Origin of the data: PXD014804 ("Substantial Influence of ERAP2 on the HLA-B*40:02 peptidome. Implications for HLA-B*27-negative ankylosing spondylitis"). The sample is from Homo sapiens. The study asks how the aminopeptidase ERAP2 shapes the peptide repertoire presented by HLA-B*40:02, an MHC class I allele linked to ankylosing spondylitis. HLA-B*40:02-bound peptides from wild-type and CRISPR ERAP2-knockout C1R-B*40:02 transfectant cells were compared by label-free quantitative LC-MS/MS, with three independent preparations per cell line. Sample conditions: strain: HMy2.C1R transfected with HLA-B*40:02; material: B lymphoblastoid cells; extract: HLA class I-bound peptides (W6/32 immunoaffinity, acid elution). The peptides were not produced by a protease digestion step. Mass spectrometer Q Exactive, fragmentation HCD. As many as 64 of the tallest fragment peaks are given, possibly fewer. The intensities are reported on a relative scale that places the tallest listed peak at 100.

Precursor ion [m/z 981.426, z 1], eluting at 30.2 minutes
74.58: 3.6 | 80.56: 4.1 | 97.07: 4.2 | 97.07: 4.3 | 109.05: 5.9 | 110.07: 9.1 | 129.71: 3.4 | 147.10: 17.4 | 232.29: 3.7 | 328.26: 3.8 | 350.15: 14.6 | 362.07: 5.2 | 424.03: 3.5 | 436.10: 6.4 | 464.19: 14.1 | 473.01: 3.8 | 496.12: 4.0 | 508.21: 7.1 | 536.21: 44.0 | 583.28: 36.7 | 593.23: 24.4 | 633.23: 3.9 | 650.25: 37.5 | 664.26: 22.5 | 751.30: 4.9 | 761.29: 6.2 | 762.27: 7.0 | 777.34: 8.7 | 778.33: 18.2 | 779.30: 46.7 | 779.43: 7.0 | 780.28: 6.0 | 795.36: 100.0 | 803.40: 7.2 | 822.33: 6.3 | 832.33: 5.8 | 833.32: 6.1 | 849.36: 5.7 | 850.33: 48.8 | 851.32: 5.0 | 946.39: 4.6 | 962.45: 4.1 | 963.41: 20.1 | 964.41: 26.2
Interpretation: GEPDHNEAL
Confidence in the match: 99%
Mods: none | Monoisotopic mass: 980.4199 Da | Explained intensity: 76% | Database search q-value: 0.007 | Species: Homo sapiens | Observed mass: 980.419 Da | Residues whose order the peaks leave open: G1-E2, P3-D4
Peak labels:
74.58: 3.6 "?" | 80.56: 4.1 "?" | 97.07: 4.2 "?" | 97.07: 4.3 "?" | 109.05: 5.9 "?" | 110.07: 9.1 "imm. H" | 129.71: 3.4 "?" | 147.10: 17.4 "?" | 232.29: 3.7 "?" | 328.26: 3.8 "?" | 350.15: 14.6 "int(PDH)" | 362.07: 5.2 "?" | 424.03: 3.5 "?" | 436.10: 6.4 "?" | 464.19: 14.1 "int(PDHN)" | 473.01: 3.8 "?" | 496.12: 4.0 "?" | 508.21: 7.1 "a5" | 536.21: 44.0 "b5" | 583.28: 36.7 "y5" | 593.23: 24.4 "int(PDHNE)" | 633.23: 3.9 "b6-17" | 650.25: 37.5 "b6" | 664.26: 22.5 "int(PDHNEA)" | 751.30: 4.9 "a7" | 761.29: 6.2 "b7-18" | 762.27: 7.0 "b7-17" | 777.34: 8.7 "?" | 778.33: 18.2 "?" | 779.30: 46.7 "b7" | 779.43: 7.0 "?" | 780.28: 6.0 "?" | 795.36: 100.0 "y7" | 803.40: 7.2 "?" | 822.33: 6.3 "?" | 832.33: 5.8 "b8-18" | 833.32: 6.1 "?" | 849.36: 5.7 "?" | 850.33: 48.8 "b8" | 851.32: 5.0 "?" | 946.39: 4.6 "?" | 962.45: 4.1 "?" | 963.41: 20.1 "precursor-18" | 964.41: 26.2 "precursor-17"